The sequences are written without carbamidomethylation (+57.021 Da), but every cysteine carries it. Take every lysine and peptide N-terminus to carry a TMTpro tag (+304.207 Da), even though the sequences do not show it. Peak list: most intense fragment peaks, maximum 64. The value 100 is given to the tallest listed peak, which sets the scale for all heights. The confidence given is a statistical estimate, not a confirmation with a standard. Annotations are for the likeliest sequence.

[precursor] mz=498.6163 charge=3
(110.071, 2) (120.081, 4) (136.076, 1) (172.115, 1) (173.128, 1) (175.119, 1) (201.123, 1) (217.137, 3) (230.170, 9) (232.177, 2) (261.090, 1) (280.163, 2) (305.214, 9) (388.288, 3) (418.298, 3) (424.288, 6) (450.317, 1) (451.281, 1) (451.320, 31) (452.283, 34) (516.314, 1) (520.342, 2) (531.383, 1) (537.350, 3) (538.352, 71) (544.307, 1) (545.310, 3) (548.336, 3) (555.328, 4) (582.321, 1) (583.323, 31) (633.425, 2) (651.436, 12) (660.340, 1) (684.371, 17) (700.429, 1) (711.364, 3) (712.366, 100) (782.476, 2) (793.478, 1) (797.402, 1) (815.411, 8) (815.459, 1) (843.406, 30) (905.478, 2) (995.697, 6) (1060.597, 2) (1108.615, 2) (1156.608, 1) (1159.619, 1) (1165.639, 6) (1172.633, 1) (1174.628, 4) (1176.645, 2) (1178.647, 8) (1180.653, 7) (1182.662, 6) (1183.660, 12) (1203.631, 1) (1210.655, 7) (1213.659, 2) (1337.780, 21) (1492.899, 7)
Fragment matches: 451.320 -> y1; 538.352 -> y2; 651.436 -> y3; 782.476 -> y4; 452.283 -> b1; 583.323 -> b2; 712.366 -> b3; 843.406 -> b4; 520.342 -> y2-H2O; 633.425 -> y3-H2O; 424.288 -> a1; 555.328 -> a2; 684.371 -> a3; 815.411 -> a4; 173.128 -> LS-CO internal; 201.123 -> LS internal; 261.090 -> ME internal; 120.081 -> imm(F); 305.214 -> tag ion
Peptide: FMEMLSK (0.99)
Mods: only the fixed ones | Calculated monoisotopic mass: 1492.8279 Da | Precursor error: -0.5 ppm | Matched intensity: 71% | Bonds covered: 6 of 6 | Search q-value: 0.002 | Taxon: Mus musculus | Measured neutral mass: 1492.827 Da | Order taken from the database: none

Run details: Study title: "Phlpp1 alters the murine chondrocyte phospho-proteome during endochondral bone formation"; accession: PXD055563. The sample is from Mus musculus. Protein cleavage by trypsin. Instrument | Orbitrap Fusion Lumos.